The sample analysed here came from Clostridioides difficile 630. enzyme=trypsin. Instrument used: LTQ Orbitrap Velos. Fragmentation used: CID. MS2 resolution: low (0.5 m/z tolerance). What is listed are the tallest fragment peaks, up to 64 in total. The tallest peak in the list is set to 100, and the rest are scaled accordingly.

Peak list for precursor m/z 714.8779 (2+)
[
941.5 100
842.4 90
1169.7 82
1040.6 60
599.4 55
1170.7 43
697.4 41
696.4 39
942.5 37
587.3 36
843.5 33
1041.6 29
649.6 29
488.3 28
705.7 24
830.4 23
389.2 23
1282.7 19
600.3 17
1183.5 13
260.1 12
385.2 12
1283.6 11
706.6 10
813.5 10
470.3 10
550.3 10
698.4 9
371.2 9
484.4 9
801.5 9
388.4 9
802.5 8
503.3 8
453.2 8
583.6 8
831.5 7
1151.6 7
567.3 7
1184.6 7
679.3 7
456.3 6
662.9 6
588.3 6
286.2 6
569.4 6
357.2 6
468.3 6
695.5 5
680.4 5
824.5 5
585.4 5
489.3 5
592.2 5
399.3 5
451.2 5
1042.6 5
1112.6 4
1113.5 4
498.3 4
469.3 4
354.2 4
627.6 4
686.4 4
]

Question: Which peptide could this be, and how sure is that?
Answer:
1) MKEVVENPNAAVK, probability 0.99

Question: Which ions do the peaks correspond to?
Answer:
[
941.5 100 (y9)
842.4 90 (y8)
1169.7 82 (y11)
1040.6 60 (y10)
599.4 55 (y6)
1170.7 43 (y11+i)
697.4 41 (none)
696.4 39 (y7-NH3)
942.5 37 (y9+i)
587.3 36 (b5)
843.5 33 (y8+i)
1041.6 29 (none)
649.6 29 (y12²⁺)
488.3 28 (b4)
705.7 24 (precursor-H2O²⁺)
830.4 23 (b7)
389.2 23 (b3)
1282.7 19 (b12)
600.3 17 (y6+i)
1183.5 13 (b11)
260.1 12 (b2)
385.2 12 (none)
1283.6 11 (b12+i)
706.6 10 (none)
813.5 10 (b7-NH3)
470.3 10 (b4-H2O)
550.3 10 (none)
698.4 9 (none)
371.2 9 (b3-H2O or y4-NH3)
484.4 9 (y5-H2O)
801.5 9 (none)
388.4 9 (y4)
802.5 8 (none)
503.3 8 (none)
453.2 8 (none)
583.6 8 (none)
831.5 7 (b7+i)
1151.6 7 (y11-H2O)
567.3 7 (none)
1184.6 7 (b11+i)
679.3 7 (none)
456.3 6 (none)
662.9 6 (none)
588.3 6 (b5+i)
286.2 6 (none)
569.4 6 (b5-H2O)
357.2 6 (y7²⁺)
468.3 6 (none)
695.5 5 (none)
680.4 5 (none)
824.5 5 (y8-H2O)
585.4 5 (y11²⁺)
489.3 5 (b4+i)
592.2 5 (none)
399.3 5 (none)
451.2 5 (none)
1042.6 5 (none)
1112.6 4 (b10)
1113.5 4 (none)
498.3 4 (none)
469.3 4 (none)
354.2 4 (none)
627.6 4 (none)
686.4 4 (none)
]

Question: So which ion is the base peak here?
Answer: Assignment for m/z 941.5: y9, i.e. the last 9 residues (VENPNAAVK), charge 1+.

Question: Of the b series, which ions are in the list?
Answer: b2, b3, b4, b5, b7, b10, b11 and b12.